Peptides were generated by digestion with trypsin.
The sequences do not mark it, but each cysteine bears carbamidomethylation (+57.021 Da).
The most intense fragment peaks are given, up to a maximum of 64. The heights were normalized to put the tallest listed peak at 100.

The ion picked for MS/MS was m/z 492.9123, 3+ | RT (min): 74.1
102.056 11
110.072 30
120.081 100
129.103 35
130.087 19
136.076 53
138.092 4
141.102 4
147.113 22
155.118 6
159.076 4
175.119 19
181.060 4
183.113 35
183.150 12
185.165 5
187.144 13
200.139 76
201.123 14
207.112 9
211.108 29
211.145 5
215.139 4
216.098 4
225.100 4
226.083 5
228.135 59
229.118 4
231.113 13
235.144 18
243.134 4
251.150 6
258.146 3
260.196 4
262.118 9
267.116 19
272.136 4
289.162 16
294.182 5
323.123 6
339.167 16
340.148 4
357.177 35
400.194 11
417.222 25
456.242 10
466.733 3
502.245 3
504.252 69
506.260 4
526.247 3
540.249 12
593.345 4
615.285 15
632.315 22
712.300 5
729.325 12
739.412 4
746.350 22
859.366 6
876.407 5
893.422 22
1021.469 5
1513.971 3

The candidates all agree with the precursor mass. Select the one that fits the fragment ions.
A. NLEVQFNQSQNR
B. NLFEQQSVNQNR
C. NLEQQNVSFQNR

Choice A (NLEVQFNQSQNR). How many b and y ions match? 10 for A, 6 for B and 5 for C.

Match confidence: firm, 99%
Peaks accounted for: 175.119 y_1, 289.162 y_2, 417.222 y_3, 504.252 y_4, 632.315 y_5, 746.350 y_6, 893.422 y_7, 228.135 b_2, 357.177 b_3, 456.242 b_4, 272.136 y_2-NH3, 400.194 y_3-NH3, 615.285 y_5-NH3, 729.325 y_6-NH3, 211.108 b_2-NH3, 339.167 b_3-H2O, 340.148 b_3-NH3, 200.139 a_2, 201.123 int(EV-CO), 215.139 int(LE-CO), 216.098 int(QS), 229.118 int(EV), 243.134 int(LE), 262.118 int(FN), 102.056 imm E, 120.081 imm F